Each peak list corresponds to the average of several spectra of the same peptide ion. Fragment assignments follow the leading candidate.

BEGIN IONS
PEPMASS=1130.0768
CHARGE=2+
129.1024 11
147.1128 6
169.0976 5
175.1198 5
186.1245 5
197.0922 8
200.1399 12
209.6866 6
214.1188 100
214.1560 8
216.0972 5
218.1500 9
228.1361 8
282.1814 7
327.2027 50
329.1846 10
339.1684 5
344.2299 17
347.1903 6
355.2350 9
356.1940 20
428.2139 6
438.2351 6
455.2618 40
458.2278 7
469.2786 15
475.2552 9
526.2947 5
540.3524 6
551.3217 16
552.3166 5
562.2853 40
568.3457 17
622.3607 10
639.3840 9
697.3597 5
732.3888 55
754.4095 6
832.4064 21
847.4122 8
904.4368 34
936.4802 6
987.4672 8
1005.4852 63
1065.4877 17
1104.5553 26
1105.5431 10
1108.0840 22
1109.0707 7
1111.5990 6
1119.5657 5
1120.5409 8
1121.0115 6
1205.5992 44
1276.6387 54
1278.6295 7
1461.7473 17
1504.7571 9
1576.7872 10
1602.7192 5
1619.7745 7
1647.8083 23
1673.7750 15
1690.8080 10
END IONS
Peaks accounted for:
147.11  y1 +K
218.15  y2 +A
347.19  y3 +E
475.26  y4 +Q
562.29  y5 +S
732.39  y7 +GL
847.41  y8 +D
904.44  y9 +G
1005.49  y10 +T
1104.56  y11 +V
1205.60  y12 +T
1276.64  y13 +A
1461.75  y15 +GK
214.12  b2 +VN
327.20  b3 +I
455.26  b4 +Q
568.35  b5 +I
639.38  b6 +A
129.10  y1-H2O
200.14  y2-H2O
329.18  y3-H2O
458.23  y4-NH3
987.47  y10-H2O
197.09  b2-NH3
438.24  b4-NH3
551.32  b5-NH3
622.36  b6-NH3
186.12  a2
540.35  a5
216.10  int. SQ
228.14  int. NI
355.24  int. IQI
356.19  int. NIQ
469.28  int. NIQI
552.32  b5-NH3 isotope
1105.54  y11 isotope
Top candidate: VNIQIAD[Carboxy]GKATVTGDGLSQEAK
Assignment confidence: 99%
Alternative assignments: n/a
Mods: carboxylation on D7; Monoisotopic mass: 2258.1390 Da; Backbone bonds with an ion: 18 of 21; From protein: Potassium binding protein Kbp (kbp, P0ADE6); Species: Escherichia coli; Order taken from the database: V1-N2, G8-K9, G16-L17

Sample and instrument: Organism(s): Escherichia coli. Tandem mass spectra were obtained by HCD.